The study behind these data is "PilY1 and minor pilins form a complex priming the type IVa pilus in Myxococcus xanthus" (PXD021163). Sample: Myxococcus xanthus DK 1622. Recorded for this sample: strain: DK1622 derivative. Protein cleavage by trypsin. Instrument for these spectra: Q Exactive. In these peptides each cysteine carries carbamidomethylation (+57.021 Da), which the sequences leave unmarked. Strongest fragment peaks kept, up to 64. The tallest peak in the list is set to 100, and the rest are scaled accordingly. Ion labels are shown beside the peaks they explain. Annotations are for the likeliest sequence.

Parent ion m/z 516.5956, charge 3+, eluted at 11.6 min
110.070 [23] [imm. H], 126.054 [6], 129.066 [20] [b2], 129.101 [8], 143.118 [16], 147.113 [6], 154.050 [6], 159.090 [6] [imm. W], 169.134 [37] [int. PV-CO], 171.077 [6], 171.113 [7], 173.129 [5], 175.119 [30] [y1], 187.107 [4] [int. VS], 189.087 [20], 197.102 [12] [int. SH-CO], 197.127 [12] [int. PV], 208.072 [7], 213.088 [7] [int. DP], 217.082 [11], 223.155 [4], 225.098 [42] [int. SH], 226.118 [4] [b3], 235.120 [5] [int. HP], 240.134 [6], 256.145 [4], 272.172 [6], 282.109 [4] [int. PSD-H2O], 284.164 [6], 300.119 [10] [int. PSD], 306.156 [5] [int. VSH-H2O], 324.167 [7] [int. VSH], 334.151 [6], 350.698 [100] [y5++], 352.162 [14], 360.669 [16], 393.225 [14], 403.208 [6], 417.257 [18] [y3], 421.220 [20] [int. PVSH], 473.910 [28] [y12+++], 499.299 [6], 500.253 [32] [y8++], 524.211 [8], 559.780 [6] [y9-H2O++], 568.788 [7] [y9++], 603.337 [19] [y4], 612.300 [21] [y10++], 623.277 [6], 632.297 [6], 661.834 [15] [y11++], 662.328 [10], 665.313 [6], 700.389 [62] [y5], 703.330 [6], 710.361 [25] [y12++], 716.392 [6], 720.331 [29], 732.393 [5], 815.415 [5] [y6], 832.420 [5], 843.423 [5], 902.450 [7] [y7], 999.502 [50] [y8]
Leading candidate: GAPVSHPSDPWNKR
Conf.: almost certain, 99%
Chemical formula: C68H102N22O20
Calculated monoisotopic mass: 1546.7641 Da
Bond coverage: 11 of 13
From protein: NADH-quinone oxidoreductase subunit I (nuoI, Q1D8T0)
Residues: 178-191
Precursor neutral mass: 1546.765 Da